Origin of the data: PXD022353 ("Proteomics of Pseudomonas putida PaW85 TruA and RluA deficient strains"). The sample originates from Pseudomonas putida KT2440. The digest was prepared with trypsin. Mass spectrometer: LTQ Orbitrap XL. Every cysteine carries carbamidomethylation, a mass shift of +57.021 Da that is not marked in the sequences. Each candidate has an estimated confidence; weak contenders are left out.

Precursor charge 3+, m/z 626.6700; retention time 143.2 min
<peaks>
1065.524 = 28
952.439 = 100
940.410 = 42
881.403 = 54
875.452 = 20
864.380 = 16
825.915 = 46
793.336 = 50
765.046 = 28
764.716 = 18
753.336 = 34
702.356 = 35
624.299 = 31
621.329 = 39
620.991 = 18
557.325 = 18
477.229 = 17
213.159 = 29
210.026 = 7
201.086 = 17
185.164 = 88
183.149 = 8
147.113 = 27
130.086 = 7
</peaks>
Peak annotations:
mz,ion
147.113,y1 +K
477.229,y4 +SNE
624.299,y5 +F
753.336,y6 +E
881.403,y7 +Q
952.439,y8 +A
1065.524,y9 +I
825.915,y14 2+
875.452,y15 2+ +V
557.325,b5
130.086,y1-NH3
864.380,y7-NH3
620.991,p-NH3 3+
621.329,p-NH3 3+ 13C
Possible sequences: {"KVESIKQIAQEFSNEK": "99%"}
Molecular formula: C82H136N22O28
Explained intensity: 59%
Backbone bonds with an ion: 10 of 15
From protein: Transcriptional dual regulator / CysB-O-acetyl-L-serine (cysB, Q88KG3)
Measured neutral mass: 1876.988 Da